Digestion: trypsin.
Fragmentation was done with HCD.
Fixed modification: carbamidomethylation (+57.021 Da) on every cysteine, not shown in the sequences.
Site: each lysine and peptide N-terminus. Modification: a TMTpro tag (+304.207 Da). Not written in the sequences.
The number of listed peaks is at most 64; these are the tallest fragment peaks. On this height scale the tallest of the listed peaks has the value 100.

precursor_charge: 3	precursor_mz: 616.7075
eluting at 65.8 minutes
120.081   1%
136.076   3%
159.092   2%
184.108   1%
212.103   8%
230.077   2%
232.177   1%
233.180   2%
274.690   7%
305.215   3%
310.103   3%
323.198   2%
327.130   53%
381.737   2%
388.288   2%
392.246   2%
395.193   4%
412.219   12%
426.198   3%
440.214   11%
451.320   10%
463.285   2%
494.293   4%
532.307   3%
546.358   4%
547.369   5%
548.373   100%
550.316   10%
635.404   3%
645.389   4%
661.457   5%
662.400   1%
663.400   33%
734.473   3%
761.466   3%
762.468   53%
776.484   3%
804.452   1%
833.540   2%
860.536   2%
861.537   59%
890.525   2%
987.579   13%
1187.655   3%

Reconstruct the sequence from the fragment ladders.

The precursor at m/z 616.7075, charge 3+, has a neutral mass of 1847.101 Da.

y ladder (C-terminus first), start = water + proton (19.018):
y1 451.320: +432.302 = K(+304.21)
y2 548.373: +97.053 = P
y3 661.457: +113.084 = L/I
y4 776.484: +115.027 = D
y5 890.525: +114.041 = N
y6 987.579: +97.054 = P
From the end of the y ladder to the whole peptide (MH+): 860.53 = an unread stretch

b ions read from the N-terminal end; the starting point is a proton (1.007):
b1 392.246: +391.239 = S with the terminal +304.21
b2 463.285: +71.039 = A
b3 550.316: +87.031 = S
b4 663.400: +113.084 = L/I
b5 762.468: +99.068 = V
b6 861.537: +99.069 = V
b ion 1187.655: +326.118 = a gap consistent with Y + Y
Mass difference, last b ion to MH+ minus H2O: 642.44 = an unread stretch

Matched to SASLVVPNDIPK, 1847.101 Da calc. Note that the steps do not separate L from I.

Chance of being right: 99%
Labelled peaks:
mz,ion
451.320,y_1
548.373,y_2
274.690,y_2²⁺
661.457,y_3
776.484,y_4
890.525,y_5
987.579,y_6
494.293,y_6²⁺
392.246,b_1
463.285,b_2
550.316,b_3
663.400,b_4
762.468,b_5
861.537,b_6
1187.655,b_9
532.307,b_3-H2O
645.389,b_4-H2O
635.404,a_4
734.473,a_5
833.540,a_6
184.108,internal-PN-CO
212.103,internal-PN
230.077,internal-ND
327.130,internal-PND
426.198,internal-VPND
440.214,internal-PNDI
305.215,cleaved tag